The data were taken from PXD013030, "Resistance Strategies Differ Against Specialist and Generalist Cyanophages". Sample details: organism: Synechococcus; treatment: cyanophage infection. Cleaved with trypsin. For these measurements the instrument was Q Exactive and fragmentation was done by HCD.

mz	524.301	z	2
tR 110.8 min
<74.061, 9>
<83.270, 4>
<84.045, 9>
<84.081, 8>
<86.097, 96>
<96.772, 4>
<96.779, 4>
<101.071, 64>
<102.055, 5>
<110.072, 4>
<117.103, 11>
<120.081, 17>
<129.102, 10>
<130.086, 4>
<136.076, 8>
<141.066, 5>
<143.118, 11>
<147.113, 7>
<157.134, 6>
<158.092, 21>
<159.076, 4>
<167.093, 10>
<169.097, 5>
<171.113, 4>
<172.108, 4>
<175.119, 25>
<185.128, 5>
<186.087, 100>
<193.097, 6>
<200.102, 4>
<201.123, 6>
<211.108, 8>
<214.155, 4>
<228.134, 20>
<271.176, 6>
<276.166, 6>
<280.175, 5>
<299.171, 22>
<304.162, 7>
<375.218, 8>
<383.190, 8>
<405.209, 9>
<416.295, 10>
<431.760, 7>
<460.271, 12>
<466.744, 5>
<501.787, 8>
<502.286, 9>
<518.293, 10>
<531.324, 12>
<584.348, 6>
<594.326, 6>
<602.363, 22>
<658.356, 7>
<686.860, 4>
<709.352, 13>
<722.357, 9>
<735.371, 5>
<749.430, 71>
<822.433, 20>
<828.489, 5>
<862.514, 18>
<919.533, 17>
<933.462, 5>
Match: (cam)-AGIFADLKR
Reliability: 85%
Competing matches: none close
Molecular formula: C47H78N14O13
Theoretical neutral mass: 1046.5873 Da
Explained intensity: 64%
Backbone bonds with an ion: 7 of 8
Neutral mass: 1046.587 Da
Interpreted peaks:
175.119 y(1)
416.295 y(3)
531.324 y(4)
602.363 y(5)
749.430 y(6)
375.218 y(6)^2
862.514 y(7)
431.760 y(7)^2
919.533 y(8)
460.271 y(8)^2
186.087 b(2)
299.171 b(3)
584.348 y(5)-18
101.071 a(1)
158.092 a(2)
271.176 a(3)
143.118 internal GI-28
171.113 internal GI
84.081 K-17 immonium
86.097 L/I immonium
120.081 F immonium